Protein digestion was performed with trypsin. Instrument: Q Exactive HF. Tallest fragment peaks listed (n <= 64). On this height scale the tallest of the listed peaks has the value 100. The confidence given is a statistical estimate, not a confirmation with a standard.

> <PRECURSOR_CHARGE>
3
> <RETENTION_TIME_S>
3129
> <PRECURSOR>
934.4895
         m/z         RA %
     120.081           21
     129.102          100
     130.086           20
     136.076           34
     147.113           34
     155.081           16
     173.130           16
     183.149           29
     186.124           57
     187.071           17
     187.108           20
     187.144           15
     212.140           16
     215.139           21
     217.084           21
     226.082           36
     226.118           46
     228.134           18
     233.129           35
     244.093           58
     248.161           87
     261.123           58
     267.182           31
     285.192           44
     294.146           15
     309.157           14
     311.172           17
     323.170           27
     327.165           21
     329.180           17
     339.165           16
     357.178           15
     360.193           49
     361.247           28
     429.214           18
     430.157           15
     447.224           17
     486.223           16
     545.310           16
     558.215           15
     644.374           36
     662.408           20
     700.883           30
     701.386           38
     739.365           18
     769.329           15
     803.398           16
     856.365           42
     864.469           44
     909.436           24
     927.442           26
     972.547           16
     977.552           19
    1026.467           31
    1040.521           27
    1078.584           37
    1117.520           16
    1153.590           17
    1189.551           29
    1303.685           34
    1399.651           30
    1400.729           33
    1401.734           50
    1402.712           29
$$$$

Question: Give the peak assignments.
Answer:
y1 +K 147.113
y2 +T 248.161
y3 +I 361.247
y6 +STL 662.408
y8 +SD 864.469
y9 +L 977.552
y10 +T 1078.584
y12 +PQ 1303.685
y13^2+ +P 700.883
b2 +GK 186.124
b3 +V 285.192
b5 +PY 545.310
b6 +V 644.374
b9 +SIQ 972.547
y1-H2O 129.102
y1-NH3 130.086
b3-H2O 267.182
internal-PQT-H2O 309.157
internal-SIQ-H2O 311.172
internal-QPP 323.170
internal-PQT 327.165
internal-SIQ 329.180
internal-IQD 357.178
internal-VPY 360.193
internal-QDGE 430.157
internal-PYVS 447.224
immonium Y 136.076
y13^2+ isotope 701.386

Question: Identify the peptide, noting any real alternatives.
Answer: GKVPYVSIQDGEQPPQTLSDSTLITK [secure, 99%]

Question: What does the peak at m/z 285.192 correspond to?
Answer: The peak at m/z 285.192 is the ion b3, which here means the first 3 residues (GKV), charge 1+.

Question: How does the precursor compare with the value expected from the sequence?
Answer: Calc. m/z 934.4904, error -1.0 ppm.

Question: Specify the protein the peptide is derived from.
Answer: Thioredoxin-like fold domain-containing protein (ALT_3152, A0AAN4PH17, Aspergillus lentulus), residues 54 to 79; it is shared, with other genes numbering 2.

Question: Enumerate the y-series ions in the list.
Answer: y1, y2, y3, y6, y8, y9, y10, y12 and y13.